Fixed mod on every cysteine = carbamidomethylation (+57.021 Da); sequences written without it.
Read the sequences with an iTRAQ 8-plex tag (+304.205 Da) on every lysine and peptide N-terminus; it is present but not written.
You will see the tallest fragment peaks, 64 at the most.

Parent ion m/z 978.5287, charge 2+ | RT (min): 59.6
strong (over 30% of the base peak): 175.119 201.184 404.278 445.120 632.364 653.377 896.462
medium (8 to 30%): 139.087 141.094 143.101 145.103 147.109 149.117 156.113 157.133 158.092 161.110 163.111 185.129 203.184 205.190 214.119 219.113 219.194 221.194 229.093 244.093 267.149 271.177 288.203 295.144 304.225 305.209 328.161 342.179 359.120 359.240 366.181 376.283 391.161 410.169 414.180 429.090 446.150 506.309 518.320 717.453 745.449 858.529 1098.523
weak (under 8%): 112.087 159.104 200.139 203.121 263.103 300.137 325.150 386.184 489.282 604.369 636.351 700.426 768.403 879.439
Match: VNNLISDQDFFALR (confidence 99%)
PTMs: only the fixed ones
Elemental formula: C81[13C]7H138N23[15N]O26
Calculated monoisotopic mass: 1955.0419 Da
Error: +0.5 ppm
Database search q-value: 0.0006
Protein match: LysM and putative peptidoglycan-binding domain-containing protein 3 (Lysmd3, Q5M836)
Residues: 92-105
Observed mass: 1955.043 Da
Explained peaks: {"y5": 653.38, "y1": 175.12, "b1": 404.28, "b3": 632.36, "y7": 896.46, "internal-NN": 229.09, "a1": 376.28, "b2": 518.32, "internal-DQ": 244.09, "internal-NNL": 342.18, "y1-NH3": 158.09, "internal-FFA": 366.18, "b4": 745.45, "internal-FF": 295.14, "whole tag": 305.21, "internal-SDQD": 446.15, "y2-NH3": 271.18, "internal-FF-CO": 267.15, "y3": 359.24, "a4": 717.45, "y4": 506.31, "internal-DQD": 359.12, "internal-QDF": 391.16, "internal-AL-CO": 157.13, "y2": 288.20, "internal-DFF": 410.17, "internal-FA": 219.11, "b5": 858.53, "y9": 1098.52, "internal-AL": 185.13, "y4-NH3": 489.28, "y7-NH3": 879.44, "y6": 768.40, "internal-DF": 263.10, "a3": 604.37, "y5-NH3": 636.35, "imm(R-NH3)": 112.09}

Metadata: Organism: Rattus rattus. Recorded for this sample: material: INS-1E insulinoma cells; strain: INS-1E. Peptides were produced with trypsin as the protease. Peptides were fragmented with HCD and the spectra were recorded on LTQ Orbitrap Velos.